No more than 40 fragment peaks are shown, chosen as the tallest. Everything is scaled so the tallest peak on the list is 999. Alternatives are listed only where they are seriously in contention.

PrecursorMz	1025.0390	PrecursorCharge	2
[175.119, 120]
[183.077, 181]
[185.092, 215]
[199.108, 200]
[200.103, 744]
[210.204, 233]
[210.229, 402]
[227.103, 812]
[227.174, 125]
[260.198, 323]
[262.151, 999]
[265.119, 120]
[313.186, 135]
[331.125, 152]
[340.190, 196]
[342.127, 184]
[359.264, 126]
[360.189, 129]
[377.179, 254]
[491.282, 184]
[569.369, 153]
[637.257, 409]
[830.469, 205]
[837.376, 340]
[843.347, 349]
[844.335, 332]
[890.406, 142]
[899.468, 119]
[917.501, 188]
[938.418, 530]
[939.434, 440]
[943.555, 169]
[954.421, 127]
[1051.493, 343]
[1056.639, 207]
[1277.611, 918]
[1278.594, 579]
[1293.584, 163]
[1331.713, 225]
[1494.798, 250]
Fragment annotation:
y2	260.20
y3	359.26
y7	830.47
y8	943.56
y9	1056.64
y11	1331.71
y12	1494.80
b2	200.10
b3	313.19
y5-H2O	569.37
b2-NH3	183.08
Proposed peptide: AQLNQYM(+15.99)QLIENDIVLK 99%
Modified residues: oxidation on M7
Monoisotopic mass: 2048.0612 Da
Error: +1.1 ppm
Backbone bonds with an ion: 9 of 16
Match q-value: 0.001
Measured neutral mass: 2048.063 Da

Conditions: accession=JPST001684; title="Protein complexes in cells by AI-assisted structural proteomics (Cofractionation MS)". Biological source: Bacillus subtilis subsp. subtilis str. 168. Experimental condition: strain: 168. The sample was digested using trypsin. These spectra were measured on Q Exactive.